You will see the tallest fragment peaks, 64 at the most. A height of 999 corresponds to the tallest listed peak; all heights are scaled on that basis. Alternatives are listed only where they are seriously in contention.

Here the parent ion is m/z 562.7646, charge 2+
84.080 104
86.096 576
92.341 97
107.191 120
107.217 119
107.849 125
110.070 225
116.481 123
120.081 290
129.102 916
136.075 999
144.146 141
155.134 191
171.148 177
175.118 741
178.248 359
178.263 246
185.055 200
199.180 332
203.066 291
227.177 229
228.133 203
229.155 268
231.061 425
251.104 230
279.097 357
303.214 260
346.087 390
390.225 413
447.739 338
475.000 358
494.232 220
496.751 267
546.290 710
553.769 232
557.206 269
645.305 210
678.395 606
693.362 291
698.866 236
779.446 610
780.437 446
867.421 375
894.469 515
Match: DDDTDFLKR
Certainty: 0.99
Modifications: none; Monoisotopic mass: 1123.5146 Da; Mass error: +0.1 ppm; Bond coverage: 5 of 8; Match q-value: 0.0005; Residues the ladder does not order: D5-L7
Peaks accounted for: 175.12 y1; 303.21 y2; 678.40 y5; 779.45 y6; 390.23 y6^2; 894.47 y7; 447.74 y7^2; 231.06 b2; 346.09 b3; 203.07 a2; 84.08 immonium K-NH3; 86.10 immonium L/I; 120.08 immonium F

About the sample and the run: Sample details: organism: Saccharomyces cerevisiae. Digestion was done with trypsin. Fragmentation technique: HCD.